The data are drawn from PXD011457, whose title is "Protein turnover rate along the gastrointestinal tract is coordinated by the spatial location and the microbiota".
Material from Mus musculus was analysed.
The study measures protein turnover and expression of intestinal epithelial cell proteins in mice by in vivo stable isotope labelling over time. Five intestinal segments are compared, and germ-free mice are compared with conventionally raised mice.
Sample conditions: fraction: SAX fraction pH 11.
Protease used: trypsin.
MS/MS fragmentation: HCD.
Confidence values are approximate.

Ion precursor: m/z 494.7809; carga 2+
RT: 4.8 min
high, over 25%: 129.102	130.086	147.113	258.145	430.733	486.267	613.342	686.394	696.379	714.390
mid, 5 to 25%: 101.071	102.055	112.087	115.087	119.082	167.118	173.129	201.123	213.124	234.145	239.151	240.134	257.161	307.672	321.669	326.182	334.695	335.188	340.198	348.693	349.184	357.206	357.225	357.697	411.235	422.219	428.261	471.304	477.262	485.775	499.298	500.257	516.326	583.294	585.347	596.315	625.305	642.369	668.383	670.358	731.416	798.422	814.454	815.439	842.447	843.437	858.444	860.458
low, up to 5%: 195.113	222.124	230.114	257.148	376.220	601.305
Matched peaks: 147.11 = y1+ +K; 376.22 = y3+ +TQ; 201.12 = b2+ +LS; 357.23 = b3+ +R; 428.26 = b4+ +A; 499.30 = b5+ +A; 613.34 = b6+ +N; 714.39 = b7+ +T; 357.70 = b7++; 842.45 = b8+ +Q; 129.10 = y1-H2O+; 130.09 = y1-NH3+; 257.16 = y2-H2O+; 258.15 = y2-NH3+; 858.44 = y8-NH3+; 340.20 = b3-NH3+; 411.24 = b4-NH3+; 596.32 = b6-NH3+; 696.38 = b7-H2O+; 348.69 = b7-H2O++; 349.18 = b7-NH3++; 173.13 = a2+; 471.30 = a5+; 585.35 = a6+; 686.39 = a7+; 814.45 = a8+; 485.78 = parent-H2O++; 486.27 = parent-NH3++; 230.11 = int(TQ); 101.07 = Q immonium; 112.09 = R-NH3 immonium
Suggested sequence: LSRAANTQK (very strong)
Mods: none
Calculated mass: 987.5461 Da
Mass error: +1.1 ppm
Matched intensity: 66%
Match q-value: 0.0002
From protein: Alanine--tRNA ligase, cytoplasmic (Aars1, Q8BGQ7)
Position in protein: 66-74
Taxon: Mus musculus
Neutral mass: 987.547 Da